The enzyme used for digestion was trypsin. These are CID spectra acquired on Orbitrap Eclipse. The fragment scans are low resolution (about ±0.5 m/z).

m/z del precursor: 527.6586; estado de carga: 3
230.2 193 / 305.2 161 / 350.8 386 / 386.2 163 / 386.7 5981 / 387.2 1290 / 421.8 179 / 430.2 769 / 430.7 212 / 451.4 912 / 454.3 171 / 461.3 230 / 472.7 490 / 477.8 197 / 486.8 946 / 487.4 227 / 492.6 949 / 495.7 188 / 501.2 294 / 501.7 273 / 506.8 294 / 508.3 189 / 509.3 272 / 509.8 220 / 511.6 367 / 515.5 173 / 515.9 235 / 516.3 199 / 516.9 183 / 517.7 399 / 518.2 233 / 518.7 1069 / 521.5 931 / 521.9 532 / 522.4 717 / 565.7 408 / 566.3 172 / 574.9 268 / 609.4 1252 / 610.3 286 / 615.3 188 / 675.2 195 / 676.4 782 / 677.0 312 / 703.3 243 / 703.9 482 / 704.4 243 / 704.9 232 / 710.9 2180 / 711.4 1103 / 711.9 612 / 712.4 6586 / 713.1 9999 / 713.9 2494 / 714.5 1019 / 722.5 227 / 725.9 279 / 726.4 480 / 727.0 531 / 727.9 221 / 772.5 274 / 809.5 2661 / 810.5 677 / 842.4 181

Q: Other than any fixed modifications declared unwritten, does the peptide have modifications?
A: Yes, specifically a TMTpro tag on the N-terminus and a TMTpro tag on K9.

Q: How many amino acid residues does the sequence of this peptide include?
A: 9 residues in total.

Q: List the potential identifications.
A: [TMTpro]-RPVDSISAK[TMTpro] (99%)

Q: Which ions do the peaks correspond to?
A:
451.4 y1
609.4 y3
722.5 y4
809.5 y5
461.3 b1
772.5 b4
386.7 b4^2
430.2 b5^2
486.8 b6^2
610.3 y3 M+1
810.5 y5 M+1

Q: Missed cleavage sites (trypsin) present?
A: No missed sites.

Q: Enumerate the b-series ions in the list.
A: b1, b4, b5 and b6.